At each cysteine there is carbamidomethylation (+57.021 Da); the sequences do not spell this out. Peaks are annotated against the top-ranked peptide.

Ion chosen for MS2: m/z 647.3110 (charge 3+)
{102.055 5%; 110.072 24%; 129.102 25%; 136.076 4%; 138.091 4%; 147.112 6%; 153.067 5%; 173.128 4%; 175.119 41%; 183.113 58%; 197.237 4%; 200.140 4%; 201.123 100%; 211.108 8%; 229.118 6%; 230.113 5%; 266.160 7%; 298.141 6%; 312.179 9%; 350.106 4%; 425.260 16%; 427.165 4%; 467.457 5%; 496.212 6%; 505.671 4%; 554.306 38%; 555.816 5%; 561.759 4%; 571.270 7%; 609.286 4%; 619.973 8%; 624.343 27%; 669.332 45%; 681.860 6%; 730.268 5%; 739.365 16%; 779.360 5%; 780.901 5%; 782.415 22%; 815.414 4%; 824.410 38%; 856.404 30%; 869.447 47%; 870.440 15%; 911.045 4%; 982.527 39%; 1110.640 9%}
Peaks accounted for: 175.119 [y1], 312.179 [y2], 425.260 [y3], 554.306 [y4], 669.332 [y5], 782.415 [y6], 869.447 [y7], 982.527 [y8], 1110.640 [y9], 555.816 [y9(2+)], 624.343 [y10(2+)], 681.860 [y11(2+)], 739.365 [y12(2+)], 856.404 [y14(2+)], 571.270 [y14(3+)], 229.118 [b2], 824.410 [y14-64(2+)], 211.108 [b2-18], 298.141 [b3-18], 102.055 [a1], 201.123 [a2], 266.160 [int(HK)], 496.212 [int(DDHK)], 110.072 [Imm-H]
Interpretation: EVSM[Oxidation]DDHKLSLDELHR - 0.99
Elemental formula: C80H130N24O30S; Calculated mass: 1938.9105 Da; Precursor error: +0.3 ppm; Intensity explained: 74%; Cleavages seen: 13 of 15; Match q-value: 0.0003; Protein: Sodium/potassium-transporting ATPase subunit alpha-1 (ATP1A1, P05023); Organism: Homo sapiens; Precursor neutral mass: 1938.911 Da; Order not fixed by the main ion series: E1-V2, S3-M4

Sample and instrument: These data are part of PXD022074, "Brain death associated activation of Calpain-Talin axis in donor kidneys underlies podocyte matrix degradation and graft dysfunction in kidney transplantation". Organism of origin: Homo sapiens. Experimental condition: run type: fraction series; material: kidney cortex biopsy, pooled; fraction: gel slice 08. Protease used: trypsin. Spectra from Q Exactive HF.